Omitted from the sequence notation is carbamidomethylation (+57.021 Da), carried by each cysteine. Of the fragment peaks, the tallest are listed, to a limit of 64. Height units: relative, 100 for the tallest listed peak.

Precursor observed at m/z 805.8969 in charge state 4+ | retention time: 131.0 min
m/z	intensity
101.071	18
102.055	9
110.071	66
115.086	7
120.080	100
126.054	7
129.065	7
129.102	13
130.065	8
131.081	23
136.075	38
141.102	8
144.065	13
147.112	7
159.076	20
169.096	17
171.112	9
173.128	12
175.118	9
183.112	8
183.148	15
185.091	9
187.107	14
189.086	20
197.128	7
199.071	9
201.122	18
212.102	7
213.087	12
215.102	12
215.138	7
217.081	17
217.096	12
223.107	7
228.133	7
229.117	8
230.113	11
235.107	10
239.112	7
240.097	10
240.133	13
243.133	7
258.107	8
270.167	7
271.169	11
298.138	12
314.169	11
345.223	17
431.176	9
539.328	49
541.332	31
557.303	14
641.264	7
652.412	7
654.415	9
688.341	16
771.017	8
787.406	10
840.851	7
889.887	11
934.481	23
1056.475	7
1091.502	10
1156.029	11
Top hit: SAASLHHDSFDTQQSFHTIAQQELPLGPR via the M+2 peak 60%
Observed mass: 3219.558 Da (M+2 peak)
Annotation:
101.071: imm Q
102.055: imm E
110.071: imm H
120.080: imm F
131.081: a(2)
159.076: b(2)
175.118: y(1)
212.102: b(3)-H2O
230.113: b(3)
270.167: y(5)²⁺
539.328: y(5)
652.412: y(6)
1091.502: b(20)²⁺

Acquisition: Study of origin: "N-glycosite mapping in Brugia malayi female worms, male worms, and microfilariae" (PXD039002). The sample was taken from Brugia malayi. Recorded for this sample: material: microfilariae; time: microfilariae; treatment: PNGase F deglycosylation in 18O water; extract: total tryptic peptides (no enrichment). Enzyme used for proteolysis: trypsin. Fragmentation: HCD; instrument: Q Exactive.